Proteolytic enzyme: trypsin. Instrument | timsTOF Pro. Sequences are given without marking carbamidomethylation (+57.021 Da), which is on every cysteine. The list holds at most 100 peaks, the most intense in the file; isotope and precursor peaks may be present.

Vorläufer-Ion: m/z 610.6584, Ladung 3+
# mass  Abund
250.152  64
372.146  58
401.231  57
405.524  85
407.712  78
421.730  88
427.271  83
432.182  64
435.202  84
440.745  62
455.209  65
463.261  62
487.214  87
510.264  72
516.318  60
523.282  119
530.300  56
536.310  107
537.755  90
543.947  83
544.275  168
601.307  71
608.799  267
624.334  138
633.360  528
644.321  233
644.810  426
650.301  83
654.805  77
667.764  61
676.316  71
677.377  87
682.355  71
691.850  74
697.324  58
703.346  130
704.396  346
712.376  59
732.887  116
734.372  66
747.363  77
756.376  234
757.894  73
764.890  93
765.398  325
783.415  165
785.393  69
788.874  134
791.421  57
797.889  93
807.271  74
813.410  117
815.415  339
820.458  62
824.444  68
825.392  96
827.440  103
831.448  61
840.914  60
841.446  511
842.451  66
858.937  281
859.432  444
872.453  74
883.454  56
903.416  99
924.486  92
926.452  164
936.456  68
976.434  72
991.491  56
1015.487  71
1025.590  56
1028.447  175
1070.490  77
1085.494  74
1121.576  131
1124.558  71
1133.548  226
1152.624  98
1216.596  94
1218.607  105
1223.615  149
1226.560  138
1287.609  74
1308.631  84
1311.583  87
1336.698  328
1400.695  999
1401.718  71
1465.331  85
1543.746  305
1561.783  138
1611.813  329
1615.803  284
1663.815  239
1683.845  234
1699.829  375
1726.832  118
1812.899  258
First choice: LSTQLAEVM[Oxidation]HAPEFLK
How sure: highly likely, 90%
Modifications: oxidation on M9
Elemental formula: C82H132N20O25S
Mass error: +7.7 ppm
Matched intensity: 45%
Neutral mass: 1828.953 Da
Order not shown by the fragments: V8-M9, E13-L15
Labelled peaks: {"536.310": "y4", "633.360": "y5 +P", "704.396": "y6 +A", "841.446": "y7 +H", "544.275": "y9++ +VM[Oxidation]", "1216.596": "y10 +E", "608.799": "y10++", "1287.609": "y11 +A", "644.321": "y11++", "1400.695": "y12 +L", "764.890": "y13++ +Q", "510.264": "y13+++", "815.415": "y14++ +T", "543.947": "y14+++", "858.937": "y15++ +S", "1683.845": "b15", "924.486": "y8-CH4SO", "691.850": "y12-H2O++", "732.887": "y13-CH4SO++", "756.376": "y13-NH3++", "1611.813": "y14-H2O", "783.415": "y14-CH4SO++", "1699.829": "y15-NH3", "824.444": "b8-H2O", "703.346": "b13-H2O++", "842.451": "y7 isotope", "859.432": "y15++ isotope"}